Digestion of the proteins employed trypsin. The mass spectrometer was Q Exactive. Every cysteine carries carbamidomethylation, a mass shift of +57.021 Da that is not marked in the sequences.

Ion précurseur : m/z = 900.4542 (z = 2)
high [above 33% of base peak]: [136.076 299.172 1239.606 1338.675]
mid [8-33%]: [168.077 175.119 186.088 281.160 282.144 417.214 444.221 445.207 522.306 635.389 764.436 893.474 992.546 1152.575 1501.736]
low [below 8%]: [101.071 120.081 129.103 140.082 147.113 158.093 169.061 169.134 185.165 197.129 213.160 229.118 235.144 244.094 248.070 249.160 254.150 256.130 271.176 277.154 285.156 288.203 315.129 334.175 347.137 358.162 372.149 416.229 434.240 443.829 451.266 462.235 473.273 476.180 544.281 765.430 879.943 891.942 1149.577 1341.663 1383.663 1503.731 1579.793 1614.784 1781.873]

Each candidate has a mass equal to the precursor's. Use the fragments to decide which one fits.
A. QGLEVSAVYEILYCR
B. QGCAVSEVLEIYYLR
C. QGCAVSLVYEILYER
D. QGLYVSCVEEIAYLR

Result: D, QGLYVSCVEEIAYLR. b and y ions matched: 4 for A, 4 for B, 2 for C and 15 for D.

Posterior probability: 0.99
Fragment ions: {"1239.606": "y10", "136.076": "Imm-Y", "1338.675": "y11", "299.172": "b3", "1501.736": "y12", "186.088": "b2", "282.144": "b3-17", "1152.575": "y9", "175.119": "y1", "168.077": "b2-18", "893.474": "y7", "635.389": "y5", "992.546": "y8", "764.436": "y6", "281.160": "b3-18", "445.207": "b4-17", "444.221": "b4-18", "522.306": "y4", "271.176": "a3", "434.240": "y3-17", "158.093": "a2", "101.071": "a1", "249.160": "LY-28 internal", "891.942": "prec-17^2", "288.203": "y2", "248.070": "SC internal", "451.266": "y3", "462.235": "b4", "169.061": "b2-17", "334.175": "GLY internal", "277.154": "LY internal", "347.137": "VSC internal", "358.162": "VEE internal", "229.118": "VE internal", "544.281": "b5-17", "476.180": "SCVE internal"}